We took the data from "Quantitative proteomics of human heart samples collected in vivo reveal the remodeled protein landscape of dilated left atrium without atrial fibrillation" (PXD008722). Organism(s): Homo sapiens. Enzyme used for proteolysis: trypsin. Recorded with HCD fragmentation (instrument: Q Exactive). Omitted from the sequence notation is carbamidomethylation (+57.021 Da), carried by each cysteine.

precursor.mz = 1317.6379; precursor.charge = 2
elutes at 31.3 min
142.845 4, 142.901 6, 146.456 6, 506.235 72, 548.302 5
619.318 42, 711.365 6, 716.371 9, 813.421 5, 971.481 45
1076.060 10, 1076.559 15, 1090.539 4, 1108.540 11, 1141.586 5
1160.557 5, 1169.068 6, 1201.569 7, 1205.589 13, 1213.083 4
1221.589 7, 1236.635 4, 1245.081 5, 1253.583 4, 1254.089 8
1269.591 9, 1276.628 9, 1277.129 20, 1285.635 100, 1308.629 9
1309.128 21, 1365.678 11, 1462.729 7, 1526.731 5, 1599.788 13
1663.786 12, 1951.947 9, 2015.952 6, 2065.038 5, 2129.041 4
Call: RSFDIPPPPM(ox)DEKHPYYNSISK
Estimated confidence: fairly confident
Modifications: oxidation on M10
Calculated mass: 2633.2584 Da
Bonds covered: 10 of 21
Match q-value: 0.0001
From protein: Phosphoglycerate mutase 2 (PGAM2, P15259)
Residues: 117-138
Neutral mass: 2633.261 Da
Explained peaks: {"b4": 506.235, "y5": 548.302, "b5": 619.318, "y6": 711.365, "b6": 716.371, "b7": 813.421, "y8": 971.481, "y9-H2O": 1090.539, "y9": 1108.540, "b11-CH4SO": 1205.589, "y10": 1236.635, "b11": 1269.591, "precursor-CH4SO++": 1285.635, "precursor-H2O++": 1308.629, "precursor-NH3++": 1309.128, "y11": 1365.678, "b13-CH4SO": 1462.729, "b13": 1526.731, "b14-CH4SO": 1599.788, "b14": 1663.786, "y17-CH4SO": 1951.947, "y17": 2015.952, "y18-CH4SO": 2065.038, "y18": 2129.041}